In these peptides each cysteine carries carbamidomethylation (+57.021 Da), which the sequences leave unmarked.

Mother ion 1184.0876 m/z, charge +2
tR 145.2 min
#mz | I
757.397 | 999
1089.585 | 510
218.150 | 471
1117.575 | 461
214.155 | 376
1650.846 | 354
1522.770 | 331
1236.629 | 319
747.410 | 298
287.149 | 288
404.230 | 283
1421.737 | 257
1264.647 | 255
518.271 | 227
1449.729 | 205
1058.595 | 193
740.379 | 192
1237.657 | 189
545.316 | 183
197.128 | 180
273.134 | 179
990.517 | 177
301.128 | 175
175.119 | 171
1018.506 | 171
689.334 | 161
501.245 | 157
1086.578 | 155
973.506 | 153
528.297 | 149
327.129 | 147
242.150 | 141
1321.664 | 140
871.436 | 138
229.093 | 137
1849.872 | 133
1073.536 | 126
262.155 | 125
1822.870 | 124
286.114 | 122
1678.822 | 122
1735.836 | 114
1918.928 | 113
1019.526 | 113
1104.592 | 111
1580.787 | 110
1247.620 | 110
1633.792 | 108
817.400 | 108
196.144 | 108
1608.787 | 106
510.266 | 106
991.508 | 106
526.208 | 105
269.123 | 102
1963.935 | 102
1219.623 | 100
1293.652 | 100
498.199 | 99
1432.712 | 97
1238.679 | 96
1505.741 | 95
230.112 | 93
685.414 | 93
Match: QIFRPDNFVFGQTGAGNNWAK (probable, 95%)
Modifications: none
Molecular formula: C108H155N31O30
Precursor mass error: +2.1 ppm
Matched intensity: 61%
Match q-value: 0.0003
Protein match: Tubulin beta-1/beta-2 chain (TUBB1, P04690)
Protein positions: 83-103
Precursor neutral mass: 2366.161 Da
Order not fixed by the main ion series: Q1-I2, F3-R4, P5-D6, G14-A15, A20-K21
Interpreted peaks:
a2+: 214.155
y2+: 218.150
NN internal: 229.093
QT internal: 230.112
b2+: 242.150
NW-CO internal: 273.134
GNN internal: 286.114
NW internal: 301.128
PDN internal: 327.129
y3+: 404.230
y4-NH3+: 501.245
y4+: 518.271
b4-NH3+: 528.297
b4+: 545.316
y6+: 689.334
b6-NH3+: 740.379
b6+: 757.397
y8+: 817.400
b7+: 871.436
a8+: 990.517
b8+: 1018.506
a9+: 1089.585
b9+: 1117.575
b10-NH3+: 1247.620
b10+: 1264.647
b11+: 1321.664
a12+: 1421.737
b12-NH3+: 1432.712
b12+: 1449.729
b15+: 1678.822
b16+: 1735.836
y17+: 1822.870
b17+: 1849.872
b18+: 1963.935

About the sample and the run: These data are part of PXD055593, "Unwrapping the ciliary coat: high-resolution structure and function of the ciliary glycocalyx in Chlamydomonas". Sample: Chlamydomonas reinhardtii. Sample details: strain: M32; genotype: wild type; material: isolated cilia. Digestion: trypsin. Note that the data were acquired on Q Exactive HF with HCD fragmentation.